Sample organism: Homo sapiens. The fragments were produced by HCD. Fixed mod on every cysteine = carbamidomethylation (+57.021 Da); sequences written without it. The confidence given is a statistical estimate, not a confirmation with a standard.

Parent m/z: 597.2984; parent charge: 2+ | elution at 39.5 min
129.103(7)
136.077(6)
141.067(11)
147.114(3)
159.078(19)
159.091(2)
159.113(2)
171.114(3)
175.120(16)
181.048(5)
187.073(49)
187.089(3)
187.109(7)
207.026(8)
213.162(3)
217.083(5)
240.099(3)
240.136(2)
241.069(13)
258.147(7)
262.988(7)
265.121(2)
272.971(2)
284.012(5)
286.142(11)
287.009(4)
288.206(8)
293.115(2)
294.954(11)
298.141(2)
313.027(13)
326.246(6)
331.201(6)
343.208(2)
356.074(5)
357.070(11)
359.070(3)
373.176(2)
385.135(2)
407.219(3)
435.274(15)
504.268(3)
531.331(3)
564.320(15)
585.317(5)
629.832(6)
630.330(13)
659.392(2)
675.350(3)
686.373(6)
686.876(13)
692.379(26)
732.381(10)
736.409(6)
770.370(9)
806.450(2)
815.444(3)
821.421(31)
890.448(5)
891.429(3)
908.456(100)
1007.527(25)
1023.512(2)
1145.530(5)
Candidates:
1. GEVSEQEFLR | confident
Modifications: none
Monoisotopic mass: 1192.5724 Da
Cleavages seen: 8 of 9
From protein: Centrin-2 (CETN2, P41208)
Location: 155-164
Taxon: Homo sapiens
Measured neutral mass: 1192.582 Da
Order taken from the database: G1-E2
Annotation: 175.120 y1, 288.206 y2, 435.274 y3, 564.320 y4, 692.379 y5, 821.421 y6, 908.456 y7, 1007.527 y8, 504.268 y8++, 187.073 b2, 286.142 b3, 373.176 b4, 675.350 y5-NH3, 890.448 y7-H2O, 891.429 y7-NH3, 159.078 a2, 258.147 a3, 159.113 int(VS-CO), 187.109 int(VS), 217.083 int(SE)